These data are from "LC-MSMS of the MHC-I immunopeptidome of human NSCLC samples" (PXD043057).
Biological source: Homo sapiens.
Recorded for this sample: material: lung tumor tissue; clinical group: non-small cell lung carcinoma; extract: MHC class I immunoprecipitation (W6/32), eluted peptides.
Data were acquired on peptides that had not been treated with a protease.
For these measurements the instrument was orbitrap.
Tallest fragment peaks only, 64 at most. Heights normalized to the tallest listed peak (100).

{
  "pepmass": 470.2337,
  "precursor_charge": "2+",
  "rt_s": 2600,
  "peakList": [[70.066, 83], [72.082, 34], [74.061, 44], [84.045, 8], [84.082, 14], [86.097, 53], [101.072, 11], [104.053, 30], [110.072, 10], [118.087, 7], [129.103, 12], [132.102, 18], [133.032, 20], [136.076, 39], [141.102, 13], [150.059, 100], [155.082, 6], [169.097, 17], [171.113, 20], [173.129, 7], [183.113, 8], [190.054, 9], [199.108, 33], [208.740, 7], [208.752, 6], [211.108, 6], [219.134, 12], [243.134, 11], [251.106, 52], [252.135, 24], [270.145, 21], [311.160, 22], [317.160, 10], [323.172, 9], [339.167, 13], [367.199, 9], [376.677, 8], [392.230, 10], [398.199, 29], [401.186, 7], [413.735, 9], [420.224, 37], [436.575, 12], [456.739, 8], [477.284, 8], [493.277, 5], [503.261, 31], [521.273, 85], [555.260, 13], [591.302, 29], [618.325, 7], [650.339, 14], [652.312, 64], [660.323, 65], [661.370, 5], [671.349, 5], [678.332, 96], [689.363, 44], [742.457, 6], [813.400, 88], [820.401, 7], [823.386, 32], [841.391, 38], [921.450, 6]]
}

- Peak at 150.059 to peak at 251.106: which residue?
  The gap equals 101.047 and corresponds to threonine (T), which has a residue mass of 101.048.

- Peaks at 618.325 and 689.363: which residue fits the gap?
  The interval measures 71.038 and matches alanine (A), residue mass 71.037.

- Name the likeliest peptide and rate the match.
  TPAPPGPATM, confident

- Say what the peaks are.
  P immonium = 70.066 | a1+ = 74.061 | M immonium = 104.053 | int PA-CO = 141.102 | y1+ = 150.059 | int PG = 155.082 | int PA = 169.097 | a2+ = 171.113 | b2+ = 199.108 | y2+ = 251.106 | b3-H2O+ = 252.135 | b3+ = 270.145 | int APPG = 323.172 | b4+ = 367.199 | y4-H2O+ = 401.186 | int PAPPG = 420.224 | a6+ = 493.277 | b6-H2O+ = 503.261 | b6+ = 521.273 | y6-H2O+ = 555.260 | b7+ = 618.325 | y7-H2O+ = 652.312 | a8+ = 661.370 | b8-H2O+ = 671.349 | b8+ = 689.363 | y9-H2O+ = 820.401